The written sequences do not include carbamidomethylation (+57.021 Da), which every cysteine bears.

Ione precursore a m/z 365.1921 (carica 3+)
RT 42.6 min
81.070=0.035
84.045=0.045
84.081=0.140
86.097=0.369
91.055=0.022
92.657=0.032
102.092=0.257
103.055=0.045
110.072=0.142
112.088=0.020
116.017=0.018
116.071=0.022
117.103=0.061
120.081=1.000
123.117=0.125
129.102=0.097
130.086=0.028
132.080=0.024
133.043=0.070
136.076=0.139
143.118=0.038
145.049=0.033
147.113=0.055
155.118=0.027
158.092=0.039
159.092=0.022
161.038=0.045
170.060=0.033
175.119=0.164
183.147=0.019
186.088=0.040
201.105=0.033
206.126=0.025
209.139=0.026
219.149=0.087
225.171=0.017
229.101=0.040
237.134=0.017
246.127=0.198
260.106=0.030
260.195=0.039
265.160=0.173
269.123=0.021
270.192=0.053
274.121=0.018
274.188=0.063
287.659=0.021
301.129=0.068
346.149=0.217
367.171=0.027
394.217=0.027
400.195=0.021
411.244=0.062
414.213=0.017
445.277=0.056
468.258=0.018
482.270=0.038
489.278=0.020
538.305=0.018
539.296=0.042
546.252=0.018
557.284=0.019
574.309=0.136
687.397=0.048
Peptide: FVCIYHVR
Assignment confidence: 99%
Other contenders: none
Mods: only the fixed ones; Molecular formula: C51H76N14O11S; Bond coverage: 5 of 7; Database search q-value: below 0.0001; Protein match: Periodic tryptophan protein 2 homolog (PWP2, Q15269); Precursor neutral mass: 1092.554 Da; Order not shown by the fragments: F1-C3
Assigned peaks:
175.12,y1+
274.19,y2+
411.24,y3+
206.13,y3++
574.31,y4+
287.66,y4++
687.40,y5+
158.09,y1-NH3+
394.22,y3-NH3+
557.28,y4-NH3+
219.15,a2+
209.14,int HV-CO
237.13,int HV
246.13,int CI-CO
260.11,int VC
274.12,int CI
301.13,int YH
400.20,int YHV
414.21,int IYH
86.10,immonium L/I
110.07,immonium H
112.09,immonium R-NH3
120.08,immonium F
133.04,immonium C(cam)
136.08,immonium Y

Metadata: In terms of species, the sample is from Homo sapiens. Sample conditions: strain: MO3.13 oligodendroglial cell line; material: cells; treatment: untreated control; medium: DMEM high glucose with 10% FBS. The digest was prepared with trypsin. MS2 spectra: HCD, acquired on Q Exactive.